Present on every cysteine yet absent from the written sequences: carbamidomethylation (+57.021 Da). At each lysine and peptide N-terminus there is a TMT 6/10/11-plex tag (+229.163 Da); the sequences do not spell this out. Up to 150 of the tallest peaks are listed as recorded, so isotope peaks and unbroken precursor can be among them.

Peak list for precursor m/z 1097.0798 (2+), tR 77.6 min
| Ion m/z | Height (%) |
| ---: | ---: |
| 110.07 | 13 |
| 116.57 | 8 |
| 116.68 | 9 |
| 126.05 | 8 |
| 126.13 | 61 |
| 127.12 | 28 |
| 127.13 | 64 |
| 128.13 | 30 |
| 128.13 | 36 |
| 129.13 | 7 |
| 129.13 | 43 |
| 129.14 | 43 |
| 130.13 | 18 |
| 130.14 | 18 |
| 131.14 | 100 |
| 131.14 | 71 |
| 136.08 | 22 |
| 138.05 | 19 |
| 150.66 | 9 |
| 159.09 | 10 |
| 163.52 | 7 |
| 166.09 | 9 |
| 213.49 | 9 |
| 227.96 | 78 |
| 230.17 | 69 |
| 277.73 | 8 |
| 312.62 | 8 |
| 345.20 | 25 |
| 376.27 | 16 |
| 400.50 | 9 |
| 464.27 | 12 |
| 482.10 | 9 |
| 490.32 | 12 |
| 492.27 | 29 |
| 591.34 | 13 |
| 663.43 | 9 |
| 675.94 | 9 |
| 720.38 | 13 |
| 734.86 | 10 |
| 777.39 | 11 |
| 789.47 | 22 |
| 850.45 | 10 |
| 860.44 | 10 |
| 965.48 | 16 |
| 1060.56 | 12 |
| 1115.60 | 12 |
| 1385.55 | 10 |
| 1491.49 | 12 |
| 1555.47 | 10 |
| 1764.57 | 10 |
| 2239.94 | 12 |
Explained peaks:
- y1 +K, 376.27
- y2 +N, 490.32
- y5 +GEL, 789.47
- y7 +YY, 1115.60
- b1 +D, 345.20
- b2 +F, 492.27
- b3 +V, 591.34
- b4 +E, 720.38
- b5 +G, 777.39
- b7 +TS, 965.48
- b6-H2O, 860.44
- b8-H2O, 1060.56
- a2, 464.27
- immonium Y, 136.08
- cleaved tag, 230.17
- tag reporter, 126.13
- tag reporter, 127.12
- tag reporter, 127.13
- tag reporter, 128.13
- tag reporter, 128.13
- tag reporter, 129.13
- tag reporter, 129.13
- tag reporter, 129.14
- tag reporter, 130.13
- tag reporter, 130.14
- tag reporter, 131.14
- tag reporter, 131.14
Hits:
1. DFVEGTSLYYGELNK (very high)
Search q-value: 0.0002
Residues the ladder does not order: T6-S7, G11-L13

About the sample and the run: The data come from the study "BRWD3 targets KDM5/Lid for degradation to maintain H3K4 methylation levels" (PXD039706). Sample organism: Drosophila melanogaster. Sample details: material: embryos; time: 18-24 h after egg laying; extract: anti-HA immunoprecipitation; mixed conditions: BRWD3-HA IP and Oregon-R control IP, 3 replicates each. Enzymatic digestion was performed using trypsin. Acquisition details: instrument Orbitrap Fusion, fragmentation HCD.